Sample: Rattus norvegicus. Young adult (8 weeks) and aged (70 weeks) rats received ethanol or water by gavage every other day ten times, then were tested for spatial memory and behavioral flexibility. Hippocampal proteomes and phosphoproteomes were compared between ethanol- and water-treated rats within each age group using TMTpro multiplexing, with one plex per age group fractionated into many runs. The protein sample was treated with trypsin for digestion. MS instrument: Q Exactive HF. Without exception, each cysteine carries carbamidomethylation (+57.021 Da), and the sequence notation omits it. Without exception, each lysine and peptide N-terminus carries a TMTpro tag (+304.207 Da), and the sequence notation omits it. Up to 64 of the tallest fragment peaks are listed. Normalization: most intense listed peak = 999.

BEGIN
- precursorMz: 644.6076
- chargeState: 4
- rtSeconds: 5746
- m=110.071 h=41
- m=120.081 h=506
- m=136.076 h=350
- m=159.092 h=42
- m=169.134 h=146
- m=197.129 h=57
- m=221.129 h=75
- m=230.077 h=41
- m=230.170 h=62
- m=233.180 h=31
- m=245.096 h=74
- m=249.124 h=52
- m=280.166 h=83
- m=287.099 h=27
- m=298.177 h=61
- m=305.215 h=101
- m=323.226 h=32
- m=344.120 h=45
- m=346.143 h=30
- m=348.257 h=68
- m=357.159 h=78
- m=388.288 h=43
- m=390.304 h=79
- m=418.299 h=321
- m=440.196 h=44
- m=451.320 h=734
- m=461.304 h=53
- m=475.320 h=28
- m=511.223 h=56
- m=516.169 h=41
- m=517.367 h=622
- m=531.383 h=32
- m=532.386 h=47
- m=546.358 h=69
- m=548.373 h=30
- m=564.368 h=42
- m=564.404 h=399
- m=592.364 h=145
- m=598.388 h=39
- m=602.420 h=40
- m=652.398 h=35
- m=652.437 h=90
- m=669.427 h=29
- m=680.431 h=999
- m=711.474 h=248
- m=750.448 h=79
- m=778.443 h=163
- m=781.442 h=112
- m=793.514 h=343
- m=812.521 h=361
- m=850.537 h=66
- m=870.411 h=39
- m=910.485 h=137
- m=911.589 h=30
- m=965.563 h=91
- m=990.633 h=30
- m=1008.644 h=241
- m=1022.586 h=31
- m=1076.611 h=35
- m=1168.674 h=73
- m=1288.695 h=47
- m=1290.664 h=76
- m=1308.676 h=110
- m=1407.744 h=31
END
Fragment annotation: 451.320 is y1 | 564.404 is y2 | 711.474 is y3 | 812.521 is y4 | 911.589 is y5 | 1008.644 is y6 | 1168.674 is y7 | 418.299 is b1 | 517.367 is b2 | 680.431 is b3 | 793.514 is b4 | 850.537 is b5 | 965.563 is b6 | 1022.586 is b7 | 1308.676 is b10 | 1407.744 is b11 | 990.633 is y6-18 | 1290.664 is b10-18 | 390.304 is a1 | 652.437 is a3 | 169.134 is internal PV-28 | 197.129 is internal PV | 221.129 is internal TF-28 | 230.077 is internal ND | 249.124 is internal TF | 280.166 is internal PVT-18 | 287.099 is internal GND | 298.177 is internal PVT | 344.120 is internal DGGN | 357.159 is internal VCP | 120.081 is immonium F | 136.076 is immonium Y | 305.215 is whole tag
Proposed peptides:
1) IVYIGDGGNDVCPVTFLK (0.99)
PTMs: only the fixed ones
Calculated monoisotopic mass: 2574.4013 Da
Backbone bonds with an ion: 15 of 17
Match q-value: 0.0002
Taxon: Rattus norvegicus
Order not shown by the fragments: G8-D10